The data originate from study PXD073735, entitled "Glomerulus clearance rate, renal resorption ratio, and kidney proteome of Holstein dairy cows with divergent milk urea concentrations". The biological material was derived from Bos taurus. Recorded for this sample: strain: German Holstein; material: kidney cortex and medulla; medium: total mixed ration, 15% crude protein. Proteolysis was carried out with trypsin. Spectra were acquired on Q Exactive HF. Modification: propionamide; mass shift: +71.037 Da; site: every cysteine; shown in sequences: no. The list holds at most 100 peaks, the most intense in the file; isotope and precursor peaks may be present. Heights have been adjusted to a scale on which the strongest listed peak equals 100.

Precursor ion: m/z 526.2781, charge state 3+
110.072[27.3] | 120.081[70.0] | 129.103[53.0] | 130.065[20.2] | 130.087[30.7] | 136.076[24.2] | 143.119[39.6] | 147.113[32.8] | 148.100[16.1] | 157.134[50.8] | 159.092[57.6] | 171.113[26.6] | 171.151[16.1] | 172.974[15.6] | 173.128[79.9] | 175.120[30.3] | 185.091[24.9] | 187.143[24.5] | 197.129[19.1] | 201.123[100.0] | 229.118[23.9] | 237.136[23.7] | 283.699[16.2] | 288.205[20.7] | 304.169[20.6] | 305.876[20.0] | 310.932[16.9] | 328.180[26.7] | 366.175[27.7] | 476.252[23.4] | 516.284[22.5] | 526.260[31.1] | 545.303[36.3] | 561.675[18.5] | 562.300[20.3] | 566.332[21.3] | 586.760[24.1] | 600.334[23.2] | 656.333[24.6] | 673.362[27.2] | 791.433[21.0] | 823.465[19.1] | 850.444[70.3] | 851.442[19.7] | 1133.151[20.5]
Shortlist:
1. LDHPVVGWQQELR 0.99
Modified residues: none
Calculated mass: 1575.8158 Da
Error: -2.1 ppm
Intensity explained: 31%
Cleavages seen: 7 of 12
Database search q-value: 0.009
Protein's organism: Bos taurus
Order not shown by the fragments: L1-D2, P4-V5, V6-W8, Q10-E11
Fragment ions:
110.072	imm(H)
159.092	imm(W)
175.120	y1
201.123	a2
229.118	b2
288.205	y2
328.180	y5-H2O 2+
366.175	b3
545.303	y4
562.300	b5
656.333	y5-NH3
673.362	y5